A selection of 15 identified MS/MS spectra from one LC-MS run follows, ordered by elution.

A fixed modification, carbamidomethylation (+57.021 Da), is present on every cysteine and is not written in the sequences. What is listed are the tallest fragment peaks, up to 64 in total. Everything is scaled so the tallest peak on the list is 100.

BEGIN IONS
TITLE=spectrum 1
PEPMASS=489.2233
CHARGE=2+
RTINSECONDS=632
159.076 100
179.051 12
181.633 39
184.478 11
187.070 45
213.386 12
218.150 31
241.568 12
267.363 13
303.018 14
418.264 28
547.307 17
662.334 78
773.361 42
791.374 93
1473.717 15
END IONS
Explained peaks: y2 (218.150), y4 (418.264), y5 (547.307), y6 (662.334), y7 (791.374), b2 (187.070), y7-18 (773.361), a2 (159.076)
Best candidate: DAEDESLAK - almost certain
Precursor error: -2.9 ppm
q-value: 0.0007
Measured neutral mass: 976.432 Da
Residues whose order the peaks leave open: D1-A2, S6-L7, A8-K9

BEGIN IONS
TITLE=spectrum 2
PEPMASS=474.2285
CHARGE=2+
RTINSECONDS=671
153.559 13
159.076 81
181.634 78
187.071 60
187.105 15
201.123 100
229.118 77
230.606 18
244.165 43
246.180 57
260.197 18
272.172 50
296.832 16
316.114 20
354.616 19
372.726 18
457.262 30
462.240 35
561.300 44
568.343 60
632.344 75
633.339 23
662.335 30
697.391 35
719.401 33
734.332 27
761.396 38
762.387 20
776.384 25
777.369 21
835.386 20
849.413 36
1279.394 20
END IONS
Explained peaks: y2 (244.165), y4 (462.240), y5 (561.300), y6 (632.344), y7 (761.396), b2 (187.071), b3 (316.114), y6-64 (568.343), y7-64 (697.391), a2 (159.076)
Best candidate: DAEAVM[+15.9949]APK - almost certain
Precursor error: -0.6 ppm
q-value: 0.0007
Measured neutral mass: 946.442 Da
Residues whose order the peaks leave open: D1-A2, M6-A7, P8-K9

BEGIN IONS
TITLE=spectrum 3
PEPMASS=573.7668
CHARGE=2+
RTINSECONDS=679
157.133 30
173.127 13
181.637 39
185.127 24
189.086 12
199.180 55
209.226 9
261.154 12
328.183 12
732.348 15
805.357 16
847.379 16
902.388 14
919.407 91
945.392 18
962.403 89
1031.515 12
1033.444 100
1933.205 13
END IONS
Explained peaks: y2 (261.154), y6 (732.348), y7 (847.379), y8 (962.403), y9 (1033.444), b2 (185.127), a2 (157.133)
Best candidate: IADDNEDLNK - almost certain
Precursor error: -0.9 ppm
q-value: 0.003
Measured neutral mass: 1145.519 Da
Residues whose order the peaks leave open: N5-L8, N9-K10

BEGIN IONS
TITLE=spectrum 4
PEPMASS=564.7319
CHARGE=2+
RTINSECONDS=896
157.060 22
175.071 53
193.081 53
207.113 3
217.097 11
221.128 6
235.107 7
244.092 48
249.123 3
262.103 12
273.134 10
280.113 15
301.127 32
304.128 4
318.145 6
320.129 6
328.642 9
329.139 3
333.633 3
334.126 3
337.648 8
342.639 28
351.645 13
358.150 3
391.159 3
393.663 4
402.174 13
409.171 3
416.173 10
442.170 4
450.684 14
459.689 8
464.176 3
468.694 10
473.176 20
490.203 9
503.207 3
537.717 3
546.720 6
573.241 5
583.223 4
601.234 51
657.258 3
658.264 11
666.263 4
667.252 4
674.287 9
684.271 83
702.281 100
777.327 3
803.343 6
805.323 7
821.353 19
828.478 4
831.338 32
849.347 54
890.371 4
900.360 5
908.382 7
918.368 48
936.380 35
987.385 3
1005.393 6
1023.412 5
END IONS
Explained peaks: y2 (193.081), y3 (280.113), b2 (301.127), b3 (358.150), b4 (473.176), b5 (601.234), b6 (702.281), b6^2 (351.645), b7 (849.347), b8 (936.380), b8^2 (468.694), b9 (1023.412), y2-18 (175.071), y3-18 (262.103), y4-18 (409.171), b5-18 (583.223), b6-18 (684.271), b6-18^2 (342.639), b7-18 (831.338), b7-18^2 (416.173), b8-18 (918.368), b8-18^2 (459.689), b9-18 (1005.393), b9-18^2 (503.207), a2 (273.134), a5 (573.241), a6 (674.287), a7 (821.353), a8 (908.382), internal FS-28 (207.113), internal FS-18 (217.097), internal TF-28 (221.128), internal FS (235.107), internal DQ (244.092), internal TF (249.123), internal YGDQ (464.176)
Best candidate: HYGDQTFSSS - almost certain
Precursor error: -2.4 ppm
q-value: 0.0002
Measured neutral mass: 1127.449 Da
Residues whose order the peaks leave open: H1-Y2

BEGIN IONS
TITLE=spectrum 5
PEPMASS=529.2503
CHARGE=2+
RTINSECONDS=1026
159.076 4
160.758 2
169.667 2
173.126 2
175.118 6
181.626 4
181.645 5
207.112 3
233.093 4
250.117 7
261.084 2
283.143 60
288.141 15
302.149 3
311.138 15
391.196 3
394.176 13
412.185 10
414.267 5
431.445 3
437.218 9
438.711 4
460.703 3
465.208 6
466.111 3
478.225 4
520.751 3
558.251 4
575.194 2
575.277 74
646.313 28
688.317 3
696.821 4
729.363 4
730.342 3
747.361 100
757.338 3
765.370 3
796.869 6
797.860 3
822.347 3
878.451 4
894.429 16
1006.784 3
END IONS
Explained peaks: y1 (175.118), y3 (391.196), y4 (478.225), y5 (575.277), y5^2 (288.141), y6 (646.313), y7 (747.361), y8 (894.429), b2 (311.138), b3 (412.185), y5-17 (558.251), y8-18^2 (438.711), b3-18 (394.176), b4-18 (465.208), a2 (283.143)
Best candidate: YFTAPSSER - almost certain
Precursor error: -1.5 ppm
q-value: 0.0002
Measured neutral mass: 1056.486 Da
Residues whose order the peaks leave open: S7-E8

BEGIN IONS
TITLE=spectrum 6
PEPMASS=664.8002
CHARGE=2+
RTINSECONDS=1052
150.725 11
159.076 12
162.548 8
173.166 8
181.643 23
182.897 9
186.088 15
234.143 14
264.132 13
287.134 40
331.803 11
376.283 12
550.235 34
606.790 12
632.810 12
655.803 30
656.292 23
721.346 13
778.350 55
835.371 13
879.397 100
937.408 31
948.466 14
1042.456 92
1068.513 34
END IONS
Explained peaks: y4 (550.235), y6 (778.350), y7 (879.397), y8 (1042.456), b2 (159.076), b3 (287.134), internal GQ (186.088)
Best candidate: TGQYTLDCNTR - almost certain
Precursor error: +2.4 ppm
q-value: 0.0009
Measured neutral mass: 1327.586 Da
Residues whose order the peaks leave open: T1-G2, L6-D7, C8-R11

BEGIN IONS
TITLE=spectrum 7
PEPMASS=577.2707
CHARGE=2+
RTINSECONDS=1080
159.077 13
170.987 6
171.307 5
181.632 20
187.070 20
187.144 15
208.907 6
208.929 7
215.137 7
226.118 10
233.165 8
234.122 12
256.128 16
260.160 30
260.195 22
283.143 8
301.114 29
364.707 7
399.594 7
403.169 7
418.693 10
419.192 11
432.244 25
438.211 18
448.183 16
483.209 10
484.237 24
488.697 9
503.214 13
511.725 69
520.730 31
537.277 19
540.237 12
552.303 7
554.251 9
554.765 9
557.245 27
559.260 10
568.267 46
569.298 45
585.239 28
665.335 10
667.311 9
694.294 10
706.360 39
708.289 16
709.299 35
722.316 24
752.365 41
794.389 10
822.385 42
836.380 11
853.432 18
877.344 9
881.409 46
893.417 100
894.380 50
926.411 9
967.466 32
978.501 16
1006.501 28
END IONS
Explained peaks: y2 (260.195), y4 (432.244), y5 (569.298), y6 (706.360), y7 (853.432), y8 (967.466), y8^2 (484.237), b2 (187.070), b3 (301.114), b4 (448.183), b5 (585.239), b9^2 (511.725), b9-17^2 (503.214), a2 (159.077), a5 (557.245), prec-18^2 (568.267), internal HGDK (438.211)
Best candidate: GENFHHGDKL - almost certain
Precursor error: -3.8 ppm
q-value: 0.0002
Measured neutral mass: 1152.527 Da
Residues whose order the peaks leave open: G1-E2, G7-D8

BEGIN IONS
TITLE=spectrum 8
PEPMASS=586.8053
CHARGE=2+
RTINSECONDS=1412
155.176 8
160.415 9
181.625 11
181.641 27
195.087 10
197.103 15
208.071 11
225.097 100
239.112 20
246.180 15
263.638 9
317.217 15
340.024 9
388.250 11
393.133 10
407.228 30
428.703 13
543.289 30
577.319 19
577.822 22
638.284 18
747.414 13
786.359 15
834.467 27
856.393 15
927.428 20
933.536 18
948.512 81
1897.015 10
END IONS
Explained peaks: y2 (246.180), y3 (317.217), y4 (388.250), y8 (834.467), y9 (948.512), y10^2 (543.289), b2 (225.097), b6 (638.284), b8 (856.393), b8^2 (428.703), b9 (927.428), a2 (197.103)
Best candidate: SHNDALFAAVK - almost certain
Precursor error: -2.2 ppm
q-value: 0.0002
Measured neutral mass: 1171.596 Da
Residues whose order the peaks leave open: D4-L6, V10-K11

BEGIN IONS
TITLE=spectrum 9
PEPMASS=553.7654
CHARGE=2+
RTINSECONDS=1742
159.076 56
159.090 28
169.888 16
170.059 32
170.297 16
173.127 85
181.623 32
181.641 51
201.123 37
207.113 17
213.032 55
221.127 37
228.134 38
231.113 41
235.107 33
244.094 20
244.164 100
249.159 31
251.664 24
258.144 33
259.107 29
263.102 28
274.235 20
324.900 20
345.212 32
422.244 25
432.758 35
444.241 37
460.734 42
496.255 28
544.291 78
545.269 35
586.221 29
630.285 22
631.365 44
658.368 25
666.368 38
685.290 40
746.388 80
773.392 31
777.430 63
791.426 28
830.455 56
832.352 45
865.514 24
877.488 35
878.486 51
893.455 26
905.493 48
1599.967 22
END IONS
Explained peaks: y3 (422.244), y5 (658.368), y6 (773.392), y7^2 (460.734), y8^2 (496.255), b5 (586.221), b6 (685.290), b7 (832.352), y2-17 (258.144), a2 (159.076)
Best candidate: DAFDHVFQK - almost certain
Precursor error: -2.7 ppm
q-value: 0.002
Measured neutral mass: 1105.516 Da
Residues whose order the peaks leave open: Q8-K9

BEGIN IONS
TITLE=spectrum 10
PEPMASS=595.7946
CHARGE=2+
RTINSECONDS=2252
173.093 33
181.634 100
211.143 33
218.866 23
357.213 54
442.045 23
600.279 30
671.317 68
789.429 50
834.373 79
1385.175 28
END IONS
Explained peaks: y3 (357.213), b5 (600.279), b6 (671.317), b7 (834.373), internal PI (211.143)
Best candidate: HSEFVAYPIQ - highly likely
Precursor error: -1.8 ppm
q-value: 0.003
Measured neutral mass: 1189.575 Da
Residues whose order the peaks leave open: H1-V5, P8-Q10

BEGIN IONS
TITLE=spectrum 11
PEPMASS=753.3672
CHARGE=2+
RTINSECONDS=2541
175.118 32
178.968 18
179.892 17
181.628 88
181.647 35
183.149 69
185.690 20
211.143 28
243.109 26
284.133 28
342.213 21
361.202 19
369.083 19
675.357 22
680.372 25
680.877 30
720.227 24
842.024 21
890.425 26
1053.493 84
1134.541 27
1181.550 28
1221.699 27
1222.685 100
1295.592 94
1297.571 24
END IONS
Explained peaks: y1 (175.118), y7 (890.425), y8 (1053.493), y9 (1181.550), y10 (1295.592), b2 (211.143), a2 (183.149)
Best candidate: PINQYTDEAIWR - highly likely
Precursor error: -7.4 ppm
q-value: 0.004
Measured neutral mass: 1504.720 Da
Residues whose order the peaks leave open: P1-I2, T6-W11

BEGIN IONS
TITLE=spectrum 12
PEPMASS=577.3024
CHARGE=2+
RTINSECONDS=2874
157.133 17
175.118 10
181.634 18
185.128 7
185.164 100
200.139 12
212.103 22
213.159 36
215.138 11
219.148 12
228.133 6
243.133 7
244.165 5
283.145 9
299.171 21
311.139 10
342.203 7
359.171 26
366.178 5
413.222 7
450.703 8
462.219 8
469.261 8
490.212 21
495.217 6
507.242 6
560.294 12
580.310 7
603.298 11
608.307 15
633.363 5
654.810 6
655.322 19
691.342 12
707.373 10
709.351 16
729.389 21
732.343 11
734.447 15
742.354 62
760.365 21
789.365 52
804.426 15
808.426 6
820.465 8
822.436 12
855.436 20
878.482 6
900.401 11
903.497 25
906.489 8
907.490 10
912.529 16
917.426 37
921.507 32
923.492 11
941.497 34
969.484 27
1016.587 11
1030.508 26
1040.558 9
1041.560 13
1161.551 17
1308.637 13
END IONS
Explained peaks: y1 (175.118), y3 (469.261), y5 (655.322), y6 (742.354), y7 (855.436), y8 (969.484), b2 (185.128), b3 (299.171), a2 (157.133)
Best candidate: ALNISGEFFR - almost certain
Precursor error: -2.2 ppm
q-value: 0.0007
Measured neutral mass: 1152.590 Da
Residues whose order the peaks leave open: A1-L2, G6-E7

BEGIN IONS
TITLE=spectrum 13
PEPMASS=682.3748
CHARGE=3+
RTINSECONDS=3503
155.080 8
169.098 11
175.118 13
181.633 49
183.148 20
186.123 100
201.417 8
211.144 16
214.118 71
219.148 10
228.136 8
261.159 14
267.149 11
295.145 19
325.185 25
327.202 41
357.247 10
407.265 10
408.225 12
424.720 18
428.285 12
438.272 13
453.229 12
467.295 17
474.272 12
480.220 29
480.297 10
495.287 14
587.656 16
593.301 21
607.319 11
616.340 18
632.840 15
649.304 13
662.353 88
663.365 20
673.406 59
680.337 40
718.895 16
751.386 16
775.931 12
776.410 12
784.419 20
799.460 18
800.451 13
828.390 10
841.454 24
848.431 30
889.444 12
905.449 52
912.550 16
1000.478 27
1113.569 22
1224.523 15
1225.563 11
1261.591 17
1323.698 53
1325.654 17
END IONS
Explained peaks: y1 (175.118), y9 (1000.478), y10 (1113.569), y12 (1323.698), y12^2 (662.353), y13^2 (718.895), y14^2 (775.931), y19^3 (663.365), b3 (228.136), b6 (495.287), b4-18 (267.149), a6 (467.295), internal PIN (325.185), internal PINI (438.272)
Best candidate: GGLGPINIPLLADTNHSLSR - highly likely
Precursor error: -1.9 ppm
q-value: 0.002
Measured neutral mass: 2044.103 Da
Residues whose order the peaks leave open: G2-L3, G4-I6, P9-L10, A12-S19

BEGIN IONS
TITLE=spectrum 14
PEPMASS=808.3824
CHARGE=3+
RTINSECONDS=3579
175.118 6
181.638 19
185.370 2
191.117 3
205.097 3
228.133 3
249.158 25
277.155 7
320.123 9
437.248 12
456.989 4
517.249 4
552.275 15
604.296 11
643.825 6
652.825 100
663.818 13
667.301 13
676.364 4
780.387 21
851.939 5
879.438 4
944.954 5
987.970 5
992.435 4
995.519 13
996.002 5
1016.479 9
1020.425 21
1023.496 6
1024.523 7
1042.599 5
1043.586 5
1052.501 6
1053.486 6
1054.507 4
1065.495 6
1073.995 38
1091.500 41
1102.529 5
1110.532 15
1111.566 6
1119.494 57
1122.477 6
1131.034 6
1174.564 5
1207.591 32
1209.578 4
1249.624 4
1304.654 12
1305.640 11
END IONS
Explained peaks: y1 (175.118), y3 (437.248), y4 (552.275), y5 (667.301), y6 (780.387), y9 (1023.496), y10 (1110.532), y11 (1207.591), y11^2 (604.296), y12 (1304.654), y12^2 (652.825), y18^2 (987.970), y19^2 (1016.479), y20^2 (1073.995), b2 (277.155), b9 (1020.425), b10 (1119.494), y12-18^2 (643.825), a2 (249.158), a9 (992.435), a10 (1091.500)
Best candidate: YLDGSGELYVPPSGSVIDDYVR plus a sodium ion in place of a proton (+21.982 Da), site not determined - highly likely
Measured neutral mass: 2422.125 Da

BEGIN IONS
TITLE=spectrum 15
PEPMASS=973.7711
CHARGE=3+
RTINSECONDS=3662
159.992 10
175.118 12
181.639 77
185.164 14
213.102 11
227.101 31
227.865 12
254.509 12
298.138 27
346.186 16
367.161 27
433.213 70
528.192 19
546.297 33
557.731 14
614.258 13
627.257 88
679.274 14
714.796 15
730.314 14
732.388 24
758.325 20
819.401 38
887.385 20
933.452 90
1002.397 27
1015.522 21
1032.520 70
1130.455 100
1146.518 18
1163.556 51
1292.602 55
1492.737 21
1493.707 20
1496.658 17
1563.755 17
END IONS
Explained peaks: y1 (175.118), y3 (346.186), y4 (433.213), y5 (546.297), y6 (732.388), y7 (819.401), y8 (933.452), y9 (1032.520), y10 (1163.556), y11 (1292.602), y13 (1492.737), y14 (1563.755), b5 (528.192), b6 (627.257), b8 (887.385), b9 (1002.397), b10 (1130.455), b11^2 (614.258), y10-17 (1146.518), internal PE (227.101), internal PEA (298.138)
Best candidate: DAGHM[+15.9949]VPYDQPEASLEMVNSWISGNR - almost certain
Precursor error: -1.7 ppm
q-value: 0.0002
Measured neutral mass: 2918.291 Da
Residues whose order the peaks leave open: D1-M5, P7-Y8, S14-L15, G24-N25

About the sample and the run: The sample under study is from Saccharomyces cerevisiae. Sample conditions: strain: BY4741; material: isolated vacuoles; genotype: wild type; time: stationary phase. Cleaved with trypsin. MS2 spectra: HCD, acquired on Orbitrap Eclipse.